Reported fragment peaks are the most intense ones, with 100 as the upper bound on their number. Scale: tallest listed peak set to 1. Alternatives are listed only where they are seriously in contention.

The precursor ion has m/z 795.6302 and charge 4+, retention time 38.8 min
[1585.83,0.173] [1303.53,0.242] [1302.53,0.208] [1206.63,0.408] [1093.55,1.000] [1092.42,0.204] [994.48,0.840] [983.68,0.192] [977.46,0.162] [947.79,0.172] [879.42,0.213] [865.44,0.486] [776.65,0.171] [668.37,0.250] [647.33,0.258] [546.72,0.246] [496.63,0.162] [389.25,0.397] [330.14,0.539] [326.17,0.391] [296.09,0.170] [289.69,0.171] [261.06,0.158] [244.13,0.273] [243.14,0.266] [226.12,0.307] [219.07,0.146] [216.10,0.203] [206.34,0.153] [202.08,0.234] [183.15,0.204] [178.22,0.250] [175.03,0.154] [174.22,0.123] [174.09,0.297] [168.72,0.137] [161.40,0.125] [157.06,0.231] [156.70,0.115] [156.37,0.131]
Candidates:
1) NSQVNFGNHC(+57.02)TFNPLDKLVEAFEENKK - fairly high, 90%
Mods: carbamidomethylation on C10; Calculated monoisotopic mass: 3178.5142 Da; Explained intensity: 54%; Bonds covered: 8 of 26; Source protein: Transcriptional regulator, XRE family (Fjoh_2048, A5FI88); Species: Flavobacterium johnsoniae; Order not shown by the fragments: N1-S2, V4-K17, A21-F22, N25-K27
Assigned peaks: {"389.25": "y3 +NKK", "647.33": "y5 +EE", "865.44": "y7 +AF", "994.48": "y8 +E", "1093.55": "y9 +V", "1206.63": "y10 +L", "202.08": "b2 +NS", "330.14": "b3 +Q", "977.46": "y8-17", "174.09": "a2", "216.10": "internal SQ", "243.14": "internal NK", "244.13": "internal DK", "326.17": "internal PLD"}

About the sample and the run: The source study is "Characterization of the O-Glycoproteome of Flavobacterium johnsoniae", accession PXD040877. This sample is of Flavobacterium johnsoniae UW101 origin. The sample: strain: UW101; material: soluble fraction; extract: SDS-PAGE gel bands, trypsin digest. Protease: trypsin. Instrument = Orbitrap Fusion Lumos.